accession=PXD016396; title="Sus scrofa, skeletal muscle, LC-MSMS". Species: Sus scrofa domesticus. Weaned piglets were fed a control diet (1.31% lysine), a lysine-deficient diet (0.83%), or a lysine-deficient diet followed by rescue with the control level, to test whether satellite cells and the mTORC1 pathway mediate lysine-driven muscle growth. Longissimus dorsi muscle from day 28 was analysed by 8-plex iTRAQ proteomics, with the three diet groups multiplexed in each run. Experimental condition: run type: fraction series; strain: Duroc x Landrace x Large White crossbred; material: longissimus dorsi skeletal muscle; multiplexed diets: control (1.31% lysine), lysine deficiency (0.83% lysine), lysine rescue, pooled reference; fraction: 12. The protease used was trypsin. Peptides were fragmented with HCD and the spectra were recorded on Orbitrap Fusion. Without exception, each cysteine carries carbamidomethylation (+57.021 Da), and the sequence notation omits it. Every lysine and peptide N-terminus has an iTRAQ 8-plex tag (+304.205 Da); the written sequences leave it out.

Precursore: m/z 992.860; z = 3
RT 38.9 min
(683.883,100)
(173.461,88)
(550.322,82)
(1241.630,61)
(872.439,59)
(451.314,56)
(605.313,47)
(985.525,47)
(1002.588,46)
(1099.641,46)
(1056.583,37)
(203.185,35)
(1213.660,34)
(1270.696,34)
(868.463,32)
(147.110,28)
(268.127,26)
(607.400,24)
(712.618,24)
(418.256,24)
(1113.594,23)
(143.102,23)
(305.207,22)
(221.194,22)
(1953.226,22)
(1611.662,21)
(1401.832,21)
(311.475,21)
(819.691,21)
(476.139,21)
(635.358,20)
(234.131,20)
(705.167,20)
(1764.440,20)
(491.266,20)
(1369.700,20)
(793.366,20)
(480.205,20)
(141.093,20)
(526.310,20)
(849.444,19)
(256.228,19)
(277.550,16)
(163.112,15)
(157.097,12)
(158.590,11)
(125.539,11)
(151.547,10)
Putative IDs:
#1 GEGGPP[+15.9949]GIAGQPGGTGPP[+15.9949]GPP[+15.9949]GPQGVK	0.35
Precursor neutral mass: 2975.558 Da
Assigned peaks:
(683.883,100) [y11(2+)]
(173.461,88) [?]
(550.322,82) [y8(2+)]
(1241.630,61) [b11]
(872.439,59) [b7]
(451.314,56) [y1]
(605.313,47) [b4]
(985.525,47) [b8]
(1002.588,46) [y7]
(1099.641,46) [y8]
(1056.583,37) [?]
(203.185,35) [?]
(1213.660,34) [?]
(1270.696,34) [?]
(868.463,32) [y16(2+)]
(147.110,28) [?]
(268.127,26) [GPP[+15.9949] internal]
(607.400,24) [y3]
(712.618,24) [?]
(418.256,24) [?]
(1113.594,23) [b10]
(143.102,23) [?]
(305.207,22) [?]
(221.194,22) [?]
(1953.226,22) [?]
(1611.662,21) [?]
(1401.832,21) [?]
(311.475,21) [?]
(819.691,21) [?]
(476.139,21) [?]
(635.358,20) [y10(2+)]
(234.131,20) [?]
(705.167,20) [?]
(1764.440,20) [?]
(491.266,20) [?]
(1369.700,20) [?]
(793.366,20) [?]
(480.205,20) [?]
(141.093,20) [?]
(526.310,20) [?]
(849.444,19) [?]
(256.228,19) [?]
(277.550,16) [?]
(163.112,15) [?]
(157.097,12) [GV internal]
(158.590,11) [?]
(125.539,11) [?]
(151.547,10) [?]